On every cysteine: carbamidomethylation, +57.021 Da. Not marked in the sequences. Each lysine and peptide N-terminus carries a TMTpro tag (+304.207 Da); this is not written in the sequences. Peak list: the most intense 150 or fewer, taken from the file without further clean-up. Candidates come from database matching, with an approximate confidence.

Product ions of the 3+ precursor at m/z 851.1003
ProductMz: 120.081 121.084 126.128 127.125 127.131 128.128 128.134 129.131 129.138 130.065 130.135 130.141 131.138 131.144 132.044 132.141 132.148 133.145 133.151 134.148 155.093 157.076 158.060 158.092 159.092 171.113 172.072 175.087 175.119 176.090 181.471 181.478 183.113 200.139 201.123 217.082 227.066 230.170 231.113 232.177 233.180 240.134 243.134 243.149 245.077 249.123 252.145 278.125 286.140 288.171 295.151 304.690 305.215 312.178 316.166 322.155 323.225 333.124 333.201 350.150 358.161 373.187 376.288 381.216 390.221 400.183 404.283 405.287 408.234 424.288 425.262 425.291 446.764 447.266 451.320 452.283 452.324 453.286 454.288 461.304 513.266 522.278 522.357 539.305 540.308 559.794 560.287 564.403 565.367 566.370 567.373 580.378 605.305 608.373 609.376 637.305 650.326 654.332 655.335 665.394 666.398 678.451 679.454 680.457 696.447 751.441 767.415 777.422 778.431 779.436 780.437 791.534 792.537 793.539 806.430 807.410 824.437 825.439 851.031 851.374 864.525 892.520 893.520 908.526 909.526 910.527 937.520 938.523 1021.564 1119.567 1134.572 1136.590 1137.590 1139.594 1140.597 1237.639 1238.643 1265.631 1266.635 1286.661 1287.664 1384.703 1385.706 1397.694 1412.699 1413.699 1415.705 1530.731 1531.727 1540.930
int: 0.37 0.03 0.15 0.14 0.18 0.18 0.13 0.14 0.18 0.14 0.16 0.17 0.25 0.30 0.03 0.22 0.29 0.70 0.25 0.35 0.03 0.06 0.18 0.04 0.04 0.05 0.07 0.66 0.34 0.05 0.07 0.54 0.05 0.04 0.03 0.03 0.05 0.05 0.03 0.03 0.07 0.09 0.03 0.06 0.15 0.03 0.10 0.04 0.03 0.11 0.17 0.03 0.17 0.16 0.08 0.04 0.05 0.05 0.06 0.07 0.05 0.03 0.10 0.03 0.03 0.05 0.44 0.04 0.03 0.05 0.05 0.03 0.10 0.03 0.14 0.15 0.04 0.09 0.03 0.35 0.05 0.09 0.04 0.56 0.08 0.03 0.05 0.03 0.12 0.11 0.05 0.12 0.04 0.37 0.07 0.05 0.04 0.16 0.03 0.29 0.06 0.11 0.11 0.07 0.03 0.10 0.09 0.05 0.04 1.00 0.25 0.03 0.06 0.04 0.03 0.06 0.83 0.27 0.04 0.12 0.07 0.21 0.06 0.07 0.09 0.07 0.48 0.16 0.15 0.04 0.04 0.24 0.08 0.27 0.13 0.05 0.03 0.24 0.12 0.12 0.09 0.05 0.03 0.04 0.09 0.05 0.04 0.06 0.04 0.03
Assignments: y(1) at 175.119, y(2) at 312.178, y(3) at 425.262, y(4) at 539.305, y(5) at 654.332, y(6) at 767.415, y(7) at 824.437, y(8) at 937.520, y(9) at 1139.594, y(10) at 1286.661, y(11) at 1415.705, y(12) at 1530.731, b(1) at 404.283, b(2) at 461.304, b(3) at 608.373, b(4) at 665.394, b(5) at 779.436, b(6) at 892.520, b(7) at 1021.564, b(8) at 1136.590, b(9) at 1265.631, b(10) at 1412.699, y(1)-NH3 at 158.092, y(2)-NH3 at 295.151, y(3)-NH3 at 408.234, y(4)-NH3 at 522.278, y(5)-NH3 at 637.305, y(7)-H2O at 806.430, y(7)-NH3 at 807.410, y(11)-H2O at 1397.694, b(8)-NH3 at 1119.567, a(1) at 376.288, a(3) at 580.378, a(5) at 751.441, a(6) at 864.525, a(9) at 1237.639, a(10) at 1384.703, int(LG) at 171.113, int(GN) at 172.072, int(ED-CO) at 217.082, int(ED-H2O) at 227.066, int(LE) at 243.134, int(ED) at 245.077, int(GLD) at 286.140, int(W[Oxidation]L-CO) at 288.171, int(W[Oxidation]L) at 316.166, int(FW[Oxidation]-CO) at 322.155, int(FW[Oxidation]) at 350.150, int(LED) at 358.161, int(W[Oxidation]LG) at 373.187, int(GLDN) at 400.183, imm. F at 120.081, imm. W at 159.092, cleaved tag at 305.215, reporter at 126.128, reporter at 127.125, reporter at 127.131, reporter at 128.128, reporter at 128.134, reporter at 129.131, reporter at 129.138, reporter at 130.135, reporter at 130.141, reporter at 131.138, reporter at 131.144, reporter at 132.141, reporter at 132.148, reporter at 133.145, reporter at 133.151, reporter at 134.148, imm. F isotope at 121.084, b(1) isotope at 405.287, y(4) isotope at 540.308, b(3) isotope at 609.376, y(5) isotope at 655.335, b(4) isotope at 666.398, b(5) isotope at 780.437, y(7) isotope at 825.439, b(6) isotope at 893.520, y(8) isotope at 938.523, b(8) isotope at 1137.590, y(9) isotope at 1140.597, a(9) isotope at 1238.643, b(9) isotope at 1266.635, y(10) isotope at 1287.664, a(10) isotope at 1385.706, b(10) isotope at 1413.699, y(12) isotope at 1531.727
Possible sequences:
1. VGFGNLEDEFW[Oxidation]LGLDNIHR - 90%
Formula: C110[13C]7H172N28[15N]2O34; Share of listed intensity explained: 75%; Bond coverage: 18 of 18; Protein: Tenascin-R (Tnr, Q8BYI9); Protein positions: 1199-1217; Species: Mus musculus; Order taken from the database: none

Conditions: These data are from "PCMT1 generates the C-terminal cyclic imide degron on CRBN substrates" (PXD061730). Organisms in this study: Homo sapiens and Mus musculus. The sample: run type: fraction series; material: hippocampus; tmt channels: wild type and Crbn knockout mice (4 each); fraction: 14. The digesting enzyme was trypsin. Peptides were fragmented with HCD and the spectra were recorded on Orbitrap Eclipse.